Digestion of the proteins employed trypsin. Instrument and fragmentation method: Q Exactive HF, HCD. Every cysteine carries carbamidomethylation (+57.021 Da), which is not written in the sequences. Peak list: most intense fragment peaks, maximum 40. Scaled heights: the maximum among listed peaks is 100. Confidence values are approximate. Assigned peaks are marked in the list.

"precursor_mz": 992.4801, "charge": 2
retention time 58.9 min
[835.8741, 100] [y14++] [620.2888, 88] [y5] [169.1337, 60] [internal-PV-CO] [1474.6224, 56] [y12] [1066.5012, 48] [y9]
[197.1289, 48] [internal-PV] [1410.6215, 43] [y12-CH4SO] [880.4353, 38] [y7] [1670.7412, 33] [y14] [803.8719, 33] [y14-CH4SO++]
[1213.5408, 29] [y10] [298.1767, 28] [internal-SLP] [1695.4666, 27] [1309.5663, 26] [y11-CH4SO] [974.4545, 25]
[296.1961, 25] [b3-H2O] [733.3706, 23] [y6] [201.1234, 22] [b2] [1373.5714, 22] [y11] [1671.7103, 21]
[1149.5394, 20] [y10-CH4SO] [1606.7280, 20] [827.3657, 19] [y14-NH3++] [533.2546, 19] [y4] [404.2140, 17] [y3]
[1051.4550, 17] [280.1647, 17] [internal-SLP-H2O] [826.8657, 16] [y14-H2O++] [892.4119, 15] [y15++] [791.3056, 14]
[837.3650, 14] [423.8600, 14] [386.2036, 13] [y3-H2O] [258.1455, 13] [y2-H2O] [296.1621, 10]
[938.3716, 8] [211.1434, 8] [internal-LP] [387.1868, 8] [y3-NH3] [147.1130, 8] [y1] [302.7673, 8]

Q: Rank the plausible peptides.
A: LSLPVTCM(ox)GEFISEQEK
Probability: 0.90
Also possible: none close

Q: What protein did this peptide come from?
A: Ryanodine receptor (RyR, Q24498), residues 1299 to 1315.

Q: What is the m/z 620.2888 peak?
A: m/z 620.2888, ion y5, the last 5 residues (SEQEK), charge 1+.

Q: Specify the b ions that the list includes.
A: b2.